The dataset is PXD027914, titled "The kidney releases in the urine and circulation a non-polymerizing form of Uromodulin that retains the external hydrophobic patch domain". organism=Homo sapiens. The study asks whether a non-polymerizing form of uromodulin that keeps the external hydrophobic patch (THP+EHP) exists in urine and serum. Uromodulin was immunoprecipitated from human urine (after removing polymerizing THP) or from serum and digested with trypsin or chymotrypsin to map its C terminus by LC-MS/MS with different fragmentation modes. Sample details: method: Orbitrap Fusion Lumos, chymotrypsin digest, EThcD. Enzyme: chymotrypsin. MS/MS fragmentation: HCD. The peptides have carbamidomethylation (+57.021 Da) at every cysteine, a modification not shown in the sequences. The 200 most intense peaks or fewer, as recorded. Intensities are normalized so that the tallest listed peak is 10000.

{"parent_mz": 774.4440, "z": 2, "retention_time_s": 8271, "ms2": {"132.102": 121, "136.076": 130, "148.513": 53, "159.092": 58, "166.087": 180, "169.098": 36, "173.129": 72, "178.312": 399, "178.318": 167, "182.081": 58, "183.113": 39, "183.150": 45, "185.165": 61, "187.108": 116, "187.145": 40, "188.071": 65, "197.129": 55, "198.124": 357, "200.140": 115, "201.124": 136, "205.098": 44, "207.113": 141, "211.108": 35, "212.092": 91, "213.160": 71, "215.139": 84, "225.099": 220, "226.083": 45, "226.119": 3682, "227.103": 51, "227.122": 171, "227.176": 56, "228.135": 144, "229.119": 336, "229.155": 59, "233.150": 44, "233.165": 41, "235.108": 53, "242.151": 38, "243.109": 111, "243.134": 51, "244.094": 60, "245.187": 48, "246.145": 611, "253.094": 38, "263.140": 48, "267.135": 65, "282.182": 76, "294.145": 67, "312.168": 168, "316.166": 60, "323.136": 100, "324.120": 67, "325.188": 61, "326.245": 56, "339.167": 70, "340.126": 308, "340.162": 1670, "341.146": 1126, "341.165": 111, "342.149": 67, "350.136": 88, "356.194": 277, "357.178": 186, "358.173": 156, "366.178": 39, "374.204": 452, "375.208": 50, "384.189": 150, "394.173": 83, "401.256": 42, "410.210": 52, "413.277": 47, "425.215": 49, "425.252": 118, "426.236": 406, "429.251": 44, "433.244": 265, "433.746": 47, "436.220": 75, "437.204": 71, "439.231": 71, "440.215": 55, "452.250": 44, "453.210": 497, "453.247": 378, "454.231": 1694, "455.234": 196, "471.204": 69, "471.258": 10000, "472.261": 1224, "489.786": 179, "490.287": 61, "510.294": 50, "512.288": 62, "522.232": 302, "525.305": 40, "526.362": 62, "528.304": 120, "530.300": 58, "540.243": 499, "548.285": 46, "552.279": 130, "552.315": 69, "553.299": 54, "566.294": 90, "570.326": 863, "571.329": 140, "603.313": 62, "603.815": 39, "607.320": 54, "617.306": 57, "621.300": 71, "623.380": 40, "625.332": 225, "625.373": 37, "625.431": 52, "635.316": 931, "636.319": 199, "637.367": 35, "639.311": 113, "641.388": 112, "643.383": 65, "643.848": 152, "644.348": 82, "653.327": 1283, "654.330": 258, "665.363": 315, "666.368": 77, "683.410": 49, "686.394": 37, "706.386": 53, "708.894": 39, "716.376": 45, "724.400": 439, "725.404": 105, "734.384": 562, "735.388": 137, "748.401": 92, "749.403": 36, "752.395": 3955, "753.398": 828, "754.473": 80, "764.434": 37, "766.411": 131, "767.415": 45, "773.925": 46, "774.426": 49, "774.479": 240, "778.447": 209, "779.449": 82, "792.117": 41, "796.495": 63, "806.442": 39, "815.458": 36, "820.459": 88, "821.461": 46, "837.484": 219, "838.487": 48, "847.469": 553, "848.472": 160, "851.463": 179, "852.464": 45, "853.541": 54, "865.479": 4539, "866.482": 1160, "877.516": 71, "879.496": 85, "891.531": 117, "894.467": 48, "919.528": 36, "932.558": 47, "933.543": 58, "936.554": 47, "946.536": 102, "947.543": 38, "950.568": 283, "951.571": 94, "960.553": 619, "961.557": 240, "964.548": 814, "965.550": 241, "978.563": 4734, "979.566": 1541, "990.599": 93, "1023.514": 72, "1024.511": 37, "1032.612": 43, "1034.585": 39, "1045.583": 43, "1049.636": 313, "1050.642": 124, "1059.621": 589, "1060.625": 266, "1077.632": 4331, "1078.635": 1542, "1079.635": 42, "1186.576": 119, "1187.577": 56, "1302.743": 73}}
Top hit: SHN[+0.9840]LSLVILVPQNL (prob. 98%)
Elemental formula: C70H118N18O21
Theoretical neutral mass: 1546.8719 Da
Precursor mass error: +1.0 ppm
Explained intensity: 83%
Bonds covered: 12 of 13
Protein match: Plasma protease C1 inhibitor (SERPING1, P05155)
Species: Homo sapiens
Observed mass: 1546.873 Da
Ion assignments: y1 (132.102), int(LS-28) (173.129), int(LS-18) (183.113), int(LV-28) (185.165), int(VP) (197.129), int(PQ-28) (198.124), int(LS) (201.124), int(LV) (213.160), b2 (225.099), int(PQ) (226.119), int(PQ)+i (227.122), int(IL) (227.176), y2-18 (228.135), y2-17 (229.119), int(QN) (243.109), y2 (246.145), int(HN[+0.9840]) (253.094), int(VPQ) (325.188), int(LVI) (326.245), b3 (340.126), int(PQN) (340.162), int(PQN)+i (341.165), y3-18 (356.194), y3-17 (357.178), int(HN[+0.9840]L) (366.178), y3 (374.204), y3+i (375.208), int(LSLV) (413.277), a4 (425.215), b8^2 (433.244), b8^2+i (433.746), int(VPQN) (439.231), b4 (453.210), y4-18 (453.247), y4-17 (454.231), y4-17+i (455.234), y4 (471.258), y4+i (472.261), b9^2 (489.786), b9^2+i (490.287), b5-18 (522.232), b5 (540.243), y5-17 (553.299), y5 (570.326), y5+i (571.329), a6 (625.332), b6-18 (635.316), b6-18+i (636.319), b6 (653.327), b6+i (654.330), y6 (683.410), b13^2 (708.894), a7 (724.400), a7+i (725.404), b7-18 (734.384), b7-18+i (735.388), b7 (752.395), b7+i (753.398), y7 (796.495), a8 (837.484), a8+i (838.487), b8-18 (847.469), b8-18+i (848.472), b8 (865.479), b8+i (866.482), a9 (950.568), a9+i (951.571), b9-18 (960.553), b9-18+i (961.557), b9 (978.563), b9+i (979.566), a10 (1049.636), a10+i (1050.642), b10-18 (1059.621), b10-18+i (1060.625), b10 (1077.632), b10+i (1078.635), b10+2i (1079.635), b12 (1302.743)